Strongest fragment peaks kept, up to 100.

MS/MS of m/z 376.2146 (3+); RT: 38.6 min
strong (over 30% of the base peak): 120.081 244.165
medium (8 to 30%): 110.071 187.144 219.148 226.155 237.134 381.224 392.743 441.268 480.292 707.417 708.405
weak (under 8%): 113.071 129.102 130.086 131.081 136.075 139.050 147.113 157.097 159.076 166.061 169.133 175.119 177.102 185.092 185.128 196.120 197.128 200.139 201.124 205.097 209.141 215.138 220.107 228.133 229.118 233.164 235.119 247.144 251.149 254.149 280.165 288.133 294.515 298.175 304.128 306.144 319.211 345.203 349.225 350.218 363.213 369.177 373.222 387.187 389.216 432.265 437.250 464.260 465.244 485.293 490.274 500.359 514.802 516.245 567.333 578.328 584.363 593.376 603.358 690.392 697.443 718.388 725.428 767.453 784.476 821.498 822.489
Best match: FGTIN[Deamidated]IVHPK, probability 98%
Formula: C53H83N13O14 | Calculated monoisotopic mass: 1125.6182 Da | Precursor mass error: +3.3 ppm | Bonds covered: 8 of 9 | Measured neutral mass: 1125.622 Da
Fragment ions:
* 147.113 = y1
* 244.165 = y2
* 381.224 = y3
* 480.292 = y4
* 593.376 = y5
* 708.405 = y6
* 205.097 = b2
* 306.144 = b3
* 129.102 = y1-H2O
* 130.086 = y1-NH3
* 226.155 = y2-H2O
* 363.213 = y3-H2O
* 288.133 = b3-H2O
* 516.245 = b5-H2O
* 177.102 = a2
* 131.081 = int(GT-CO)
* 159.076 = int(GT)
* 187.144 = int(TI-CO)
* 197.128 = int(TI-H2O)
* 201.124 = int(IN[Deamidated]-CO)
* 209.141 = int(VH-CO)
* 215.138 = int(TI)
* 229.118 = int(IN[Deamidated])
* 235.119 = int(HP)
* 237.134 = int(VH)
* 350.218 = int(IVH)
* 387.187 = int(GTIN[Deamidated])
* 441.268 = int(IN[Deamidated]IV)
* 465.244 = int(N[Deamidated]IVH)
* 110.071 = Imm-H
* 120.081 = Imm-F

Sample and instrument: Organism(s): Homo sapiens. Cleavage enzyme: trypsin. Peptide fragmentation: HCD.